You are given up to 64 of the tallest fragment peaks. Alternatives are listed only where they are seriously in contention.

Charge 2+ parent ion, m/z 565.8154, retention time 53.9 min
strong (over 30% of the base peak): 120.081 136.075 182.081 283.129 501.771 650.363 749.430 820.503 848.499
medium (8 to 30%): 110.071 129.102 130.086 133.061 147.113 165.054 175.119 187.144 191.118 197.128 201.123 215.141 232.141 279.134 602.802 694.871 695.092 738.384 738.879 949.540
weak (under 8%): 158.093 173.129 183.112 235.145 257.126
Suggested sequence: APIRPDVVTY
Confidence in the match: likely, 80%
Observed mass: 1129.616 Da
Labelled peaks: 749.430 = b7, 650.363 = b6, 182.081 = y1, 283.129 = y2, 848.499 = b8, 136.075 = imm. Y, 820.503 = a8, 201.123 = internal VT, 949.540 = b9, 183.112 = internal VT-H2O, 173.129 = internal VT-CO

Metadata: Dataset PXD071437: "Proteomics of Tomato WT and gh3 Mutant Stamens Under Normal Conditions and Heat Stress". The sample was prepared from Solanum lycopersicum. Stamens ground, lysed in SDT buffer, FASP tryptic digestion, nano-UPLC coupled to Q Exactive Plus orbitrap mass spectrometer. Recorded for this sample: strain: Micro-Tom; material: stamens from 10 mm floral buds. Enzyme: trypsin.